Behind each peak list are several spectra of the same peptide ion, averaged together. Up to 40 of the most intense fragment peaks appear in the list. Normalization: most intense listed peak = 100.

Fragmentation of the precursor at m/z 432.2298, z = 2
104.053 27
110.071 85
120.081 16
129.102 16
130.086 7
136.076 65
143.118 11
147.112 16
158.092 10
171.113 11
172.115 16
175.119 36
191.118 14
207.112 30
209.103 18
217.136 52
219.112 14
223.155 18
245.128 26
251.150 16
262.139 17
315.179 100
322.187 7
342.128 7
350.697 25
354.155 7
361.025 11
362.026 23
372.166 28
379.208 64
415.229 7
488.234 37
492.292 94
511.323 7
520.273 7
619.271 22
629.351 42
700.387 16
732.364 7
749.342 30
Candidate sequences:
#1 YAHLGFR, firm
Mods: none
Molecular formula: C41H58N12O9
Theoretical neutral mass: 862.4450 Da
Explained intensity: 66%
From protein: Multifunctional CCA protein (cca, P06961)
Location: 145-151
Peak assignments: 110.071 (Imm-H), 120.081 (Imm-F), 136.076 (Imm-Y), 143.118 (internal LG-CO), 158.092 (y1-NH3), 171.113 (internal LG), 175.119 (y1), 207.112 (a2), 209.103 (internal AH), 223.155 (internal HL-CO), 251.150 (internal HL), 315.179 (y5²⁺), 322.187 (y2), 350.697 (y6²⁺), 354.155 (b3-H2O), 372.166 (b3), 379.208 (y3), 492.292 (y4), 629.351 (y5), 700.387 (y6)

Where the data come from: Sample: Escherichia coli. Ion dissociation was performed by HCD.